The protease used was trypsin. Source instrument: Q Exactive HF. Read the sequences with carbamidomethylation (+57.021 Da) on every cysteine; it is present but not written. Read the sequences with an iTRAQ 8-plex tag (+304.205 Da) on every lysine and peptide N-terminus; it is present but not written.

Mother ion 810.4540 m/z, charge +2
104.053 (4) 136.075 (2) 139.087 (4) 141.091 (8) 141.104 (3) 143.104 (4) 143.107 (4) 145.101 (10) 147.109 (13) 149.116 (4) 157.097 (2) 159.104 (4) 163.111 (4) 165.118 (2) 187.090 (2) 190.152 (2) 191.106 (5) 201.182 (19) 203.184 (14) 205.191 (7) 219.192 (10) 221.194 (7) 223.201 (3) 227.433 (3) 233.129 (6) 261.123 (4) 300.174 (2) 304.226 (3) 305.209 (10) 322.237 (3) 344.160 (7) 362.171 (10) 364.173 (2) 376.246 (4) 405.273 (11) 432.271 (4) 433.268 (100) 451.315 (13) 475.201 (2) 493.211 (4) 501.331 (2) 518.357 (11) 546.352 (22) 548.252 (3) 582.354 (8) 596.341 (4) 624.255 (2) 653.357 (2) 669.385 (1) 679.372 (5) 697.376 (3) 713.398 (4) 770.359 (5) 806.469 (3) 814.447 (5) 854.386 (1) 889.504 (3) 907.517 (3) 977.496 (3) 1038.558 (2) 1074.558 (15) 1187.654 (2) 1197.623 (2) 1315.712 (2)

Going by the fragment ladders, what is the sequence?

A precursor at m/z 810.4540 with charge 2+ means a neutral mass of 1618.893 Da.

Series: y; read from: C-terminus; start: water plus a proton (19.018):
y1 451.315: +432.297 = K(+304.21)
y2 582.354: +131.039 = M
y3 713.398: +131.044 = M
y4 814.447: +101.049 = T
y5 977.496: +163.049 = Y
y6 1074.558: +97.062 = P
y7 1187.654: +113.096 = L/I
Difference between MH+ and the last y ion: 432.25 = Q with the terminal +304.21

In the b series, reading runs from the N-terminus and begins at a proton (1.007):
b1 433.268: +432.261 = Q with the terminal +304.21
b2 546.352: +113.084 = L/I
b4 806.469: +260.117 = a gap that fits L/I + M(+15.99), or P + Y (order open)
b5 907.517: +101.048 = T
b6 1038.558: +131.041 = M
From the final b ion to the whole peptide (MH+ minus water): 563.33 = a gap that fits K(+304.21) + M (order open)

Match = QIPYTMMK, mass (calc.) = 1618.904 Da. The ladders do not distinguish L from I.

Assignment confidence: 0.99
Explained peaks:
b1: 433.268
b2: 546.352
y6: 1074.558
y1: 451.315
a2: 518.357
a1: 405.273
int(PYT): 362.171
whole tag: 305.209
y2: 582.354
int(PYT-H2O): 344.160
int(PY-CO): 233.129
y4: 814.447
y3: 713.398
int(PY): 261.123
M immonium: 104.053
int(PYTM): 493.211
b4: 806.469
b5: 907.517
b5-H2O: 889.504
y5: 977.496
b6: 1038.558
Y immonium: 136.075
y7: 1187.654